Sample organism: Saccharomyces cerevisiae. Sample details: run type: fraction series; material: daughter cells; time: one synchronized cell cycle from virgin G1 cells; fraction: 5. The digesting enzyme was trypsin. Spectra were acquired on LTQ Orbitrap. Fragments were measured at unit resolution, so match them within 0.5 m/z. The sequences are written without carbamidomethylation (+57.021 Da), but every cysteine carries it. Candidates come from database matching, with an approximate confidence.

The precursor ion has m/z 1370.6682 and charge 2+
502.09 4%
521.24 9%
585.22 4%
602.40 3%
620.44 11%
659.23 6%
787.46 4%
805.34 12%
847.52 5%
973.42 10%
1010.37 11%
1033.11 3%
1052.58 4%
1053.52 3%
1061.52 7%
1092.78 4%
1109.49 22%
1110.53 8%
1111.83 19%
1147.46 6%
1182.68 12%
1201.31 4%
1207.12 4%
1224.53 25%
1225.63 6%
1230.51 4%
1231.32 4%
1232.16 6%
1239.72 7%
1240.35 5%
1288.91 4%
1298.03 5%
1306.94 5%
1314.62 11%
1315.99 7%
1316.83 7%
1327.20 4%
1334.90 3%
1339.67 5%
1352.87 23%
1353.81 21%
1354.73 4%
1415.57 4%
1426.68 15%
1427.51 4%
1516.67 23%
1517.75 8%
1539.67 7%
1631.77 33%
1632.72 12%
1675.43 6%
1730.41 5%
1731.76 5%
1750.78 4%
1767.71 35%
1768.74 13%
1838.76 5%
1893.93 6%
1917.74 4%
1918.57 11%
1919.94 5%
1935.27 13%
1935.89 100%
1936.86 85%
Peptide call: YVNAATGKPAPMISDDVYNIVMENK
Certainty: 0.99
Elemental formula: C120H190N30O39S2
Calculated mass: 2739.3248 Da
Mass error: -1.1 ppm
Matched intensity: 74%
Backbone bonds with an ion: 14 of 24
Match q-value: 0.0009
Source protein: Ribonucleoside-diphosphate reductase large chain 1 (RNR1, P21524)
Protein positions: 104-128
Precursor neutral mass: 2739.322 Da
Residues whose order the peaks leave open: Y1-V2, T6-K8, P11-M12, N19-V21, M22-K25
Fragment matches: 521.24 is y(4); 847.52 is y(7); 1010.37 is y(8); 1109.49 is y(9); 1224.53 is y(10); 1339.67 is y(11); 1426.68 is y(12); 1539.67 is y(13); 1767.71 is y(15); 1838.76 is y(16); 1935.89 is y(17); 1111.83 is y(20)++; 1182.68 is y(22)++; 1239.72 is y(23)++; 805.34 is b(8); 973.42 is b(10); 1314.62 is b(13); 1516.67 is b(15); 1631.77 is b(16); 1893.93 is b(18); 1750.78 is y(15)-NH3; 1230.51 is y(23)-H2O++; 502.09 is b(5)-NH3; 659.23 is b(7)-H2O; 787.46 is b(8)-H2O; 1052.58 is b(11)-H2O; 620.44 is y(5) or b(6); 1110.53 is y(9) isotope; 1225.63 is y(10) isotope; 1427.51 is y(12) isotope; 1517.75 is b(15) isotope; 1632.72 is b(16) isotope; 1768.74 is y(15) isotope; 1936.86 is y(17) isotope